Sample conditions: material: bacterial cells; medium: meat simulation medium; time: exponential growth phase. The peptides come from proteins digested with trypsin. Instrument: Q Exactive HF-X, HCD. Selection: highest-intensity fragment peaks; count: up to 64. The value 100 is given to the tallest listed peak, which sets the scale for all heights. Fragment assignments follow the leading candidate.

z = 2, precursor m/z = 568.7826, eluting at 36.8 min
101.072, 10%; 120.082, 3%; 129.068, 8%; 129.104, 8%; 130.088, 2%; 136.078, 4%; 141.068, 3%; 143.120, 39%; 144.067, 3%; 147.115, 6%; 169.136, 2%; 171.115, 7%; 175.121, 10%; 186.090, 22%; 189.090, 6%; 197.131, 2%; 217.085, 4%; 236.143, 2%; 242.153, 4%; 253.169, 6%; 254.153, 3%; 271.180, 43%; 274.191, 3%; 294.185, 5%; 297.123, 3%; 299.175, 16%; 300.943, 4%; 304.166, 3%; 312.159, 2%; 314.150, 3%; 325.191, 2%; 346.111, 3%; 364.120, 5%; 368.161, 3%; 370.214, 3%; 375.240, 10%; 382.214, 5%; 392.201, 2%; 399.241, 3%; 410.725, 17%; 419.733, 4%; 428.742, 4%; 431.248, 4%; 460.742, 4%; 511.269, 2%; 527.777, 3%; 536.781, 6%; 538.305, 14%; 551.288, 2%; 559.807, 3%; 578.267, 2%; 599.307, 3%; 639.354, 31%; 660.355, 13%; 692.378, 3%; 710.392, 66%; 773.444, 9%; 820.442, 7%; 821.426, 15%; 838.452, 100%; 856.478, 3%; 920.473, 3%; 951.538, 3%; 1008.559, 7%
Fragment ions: 660.36 [y5]; 101.07 [Q immonium]; 773.44 [y6]; 129.10 [y1-H2O]; 536.78 [p-CH4SO^2+]; 189.09 [a2]; 147.12 [y1]; 294.19 [y2]; 364.12 [b3]; 431.25 [y3]; 460.74 [y7^2+]; 428.74 [y7-CH4SO^2+]; 217.09 [b2]; 856.48 [y7-CH4SO]; 920.47 [y7]; 120.08 [F immonium]; 346.11 [b3-H2O]; 511.27 [y8^2+]; 130.09 [y1-NH3]; 578.27 [b5]
Matches:
1. DTM(+15.99)ITQHFK 90%
Modifications: oxidation on M3 | Elemental formula: C49H77N13O16S | Calculated monoisotopic mass: 1135.5332 Da | Precursor mass error: +15.3 ppm | Intensity explained: 17% | Backbone bonds with an ion: 8 of 8 | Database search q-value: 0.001 | Peptide ends: one end was not made by the enzyme | Order taken from the database: none